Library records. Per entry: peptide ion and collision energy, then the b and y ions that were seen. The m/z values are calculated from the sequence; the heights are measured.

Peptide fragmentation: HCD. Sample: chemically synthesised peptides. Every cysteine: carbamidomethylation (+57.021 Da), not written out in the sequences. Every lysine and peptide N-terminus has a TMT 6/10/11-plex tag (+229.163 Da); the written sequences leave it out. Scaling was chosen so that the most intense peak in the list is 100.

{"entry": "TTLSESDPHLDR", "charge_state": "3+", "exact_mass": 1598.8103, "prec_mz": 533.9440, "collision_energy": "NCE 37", "mz_values": [175.12, 270.65, 290.15, 319.17, 331.22, 376.69, 403.23, 420.20, 432.27, 540.29, 545.35, 599.30, 632.38, 637.34, 752.37, 761.42, 839.40, 848.46, 963.48, 968.44, 1055.48], "intensity_values": [30, 77, 10, 100, 10, 1, 54, 2, 33, 45, 33, 1, 26, 65, 3, 17, 5, 6, 45, 2, 3], "ann": ["y1+", "y4++", "y2+", "y5++", "b1+", "y6++", "y3+", "y7++", "b2+", "y4+", "b3+", "b9++", "b4+", "y5+", "y6+", "b5+", "y7+", "b6+", "b7+", "y8+", "y9+"]}

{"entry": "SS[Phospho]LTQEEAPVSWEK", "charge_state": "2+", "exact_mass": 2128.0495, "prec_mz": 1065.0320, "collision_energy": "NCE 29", "mz_values": [317.20, 376.28, 484.20, 505.32, 597.28, 691.40, 698.33, 778.43, 826.39, 877.50, 955.43, 974.55, 1045.59, 1084.48, 1155.51, 1174.63, 1303.67, 1351.63, 1431.73, 1532.78, 1645.86, 1753.79], "intensity_values": [22, 69, 15, 34, 6, 25, 3, 44, 6, 14, 15, 100, 49, 19, 21, 21, 25, 5, 12, 19, 10, 3], "ann": ["b1+", "y1+", "b2+", "y2+", "b3+", "y3+", "b4+", "y4+", "b5+", "y5+", "b6+", "y6+", "y7+", "b7+", "b8+", "y8+", "y9+", "b10+", "y10+", "y11+", "y12+", "b13+"]}

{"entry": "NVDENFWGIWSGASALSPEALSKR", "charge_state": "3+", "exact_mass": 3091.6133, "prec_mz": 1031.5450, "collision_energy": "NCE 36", "mz_values": [175.12, 310.21, 344.21, 366.75, 402.27, 443.28, 515.32, 532.38, 558.31, 558.83, 619.41, 650.89, 687.35, 694.41, 729.93, 732.49, 758.44, 801.39, 801.95, 803.53, 894.99, 948.46, 951.54, 980.05, 1029.63, 1073.09, 1116.66, 1134.54, 1146.62, 1191.56, 1203.64, 1229.74, 1268.16, 1300.78, 1304.65, 1325.68, 1387.81, 1458.85, 1490.73, 1515.87, 1577.76, 1602.90, 1634.78, 1788.98, 1959.09], "intensity_values": [17, 4, 23, 3, 19, 16, 27, 4, 54, 20, 8, 10, 25, 14, 6, 6, 13, 65, 17, 17, 30, 97, 6, 9, 77, 6, 59, 35, 3, 100, 4, 36, 4, 21, 65, 2, 27, 10, 5, 23, 2, 23, 2, 11, 2], "ann": ["y1+", "y3++", "b1+", "y4++", "y5++", "b2+", "y7++", "y2+", "b3+", "y8++", "y3+", "y10++", "b4+", "y11++", "y12++", "y4+", "y13++", "b5+", "y14++", "y5+", "y15++", "b6+", "y16++", "y17++", "y7+", "y18++", "y8+", "b7+", "y19++", "b8+", "y20++", "y9+", "y21++", "y10+", "b9+", "y22++", "y11+", "y12+", "b10+", "y13+", "b11+", "y14+", "b12+", "y15+", "y17+"]}

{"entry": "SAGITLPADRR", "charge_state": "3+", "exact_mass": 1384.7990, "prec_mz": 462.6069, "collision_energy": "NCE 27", "mz_values": [166.11, 175.12, 307.67, 331.22, 364.21, 388.24, 414.74, 445.26, 517.28, 535.31, 558.34, 606.35, 614.34, 659.39, 772.48, 1055.59], "intensity_values": [100, 10, 52, 6, 6, 1, 4, 10, 3, 2, 20, 10, 35, 33, 16, 22], "ann": ["y2++", "y1+", "y5++", "y2+", "y6++", "b2+", "y7++", "b3+", "y4+", "y10++", "b4+", "b10++", "y5+", "b5+", "b6+", "b9+"]}

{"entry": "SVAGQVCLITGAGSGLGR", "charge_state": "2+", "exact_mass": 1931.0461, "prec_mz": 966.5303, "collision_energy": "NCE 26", "mz_values": [175.12, 232.14, 317.20, 402.25, 416.27, 487.31, 544.33, 546.30, 617.34, 672.39, 674.36, 771.46, 775.41, 808.43, 888.49, 931.49, 1044.57, 1157.66, 1161.60, 1258.70, 1260.67, 1388.73, 1445.75, 1516.79, 1615.86], "intensity_values": [22, 13, 52, 12, 91, 100, 29, 28, 12, 83, 44, 85, 88, 8, 36, 43, 47, 64, 85, 33, 52, 18, 55, 58, 23], "ann": ["y1+", "y2+", "b1+", "y4+", "b2+", "b3+", "b4+", "y6+", "y7+", "b5+", "y8+", "b6+", "y9+", "y17++", "y10+", "b7+", "b8+", "b9+", "y12+", "b10+", "y13+", "y14+", "y15+", "y16+", "y17+"]}

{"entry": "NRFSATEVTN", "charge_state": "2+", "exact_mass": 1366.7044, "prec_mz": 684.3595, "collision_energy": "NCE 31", "mz_values": [133.06, 234.11, 333.18, 344.21, 403.23, 453.75, 500.31, 518.27, 567.81, 618.33, 647.38, 734.41, 805.45, 906.50, 1024.51, 1035.54, 1134.61, 1235.66], "intensity_values": [16, 31, 2, 1, 2, 5, 3, 100, 72, 73, 1, 2, 3, 4, 1, 43, 23, 5], "ann": ["y1+", "y2+", "y3+", "b1+", "b5++", "b6++", "b2+", "b7++", "b8++", "b9++", "b3+", "b4+", "b5+", "b6+", "y9+", "b7+", "b8+", "b9+"]}

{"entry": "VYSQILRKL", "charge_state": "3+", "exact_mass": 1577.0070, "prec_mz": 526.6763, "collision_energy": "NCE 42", "mz_values": [132.10, 323.23, 329.24, 379.78, 436.32, 489.36, 492.30, 500.35, 543.86, 545.33, 579.33, 625.40, 707.39, 758.54, 820.48, 871.63, 933.56, 999.69, 1086.72, 1089.66, 1249.78], "intensity_values": [3, 7, 75, 7, 6, 55, 55, 5, 14, 20, 58, 54, 100, 4, 25, 3, 9, 2, 7, 2, 12], "ann": ["y1+", "y3++", "b1+", "y4++", "y5++", "y2+", "b2+", "y6++", "y7++", "b7++", "b3+", "y8++", "b4+", "y4+", "b5+", "y5+", "b6+", "y6+", "y7+", "b7+", "y8+"]}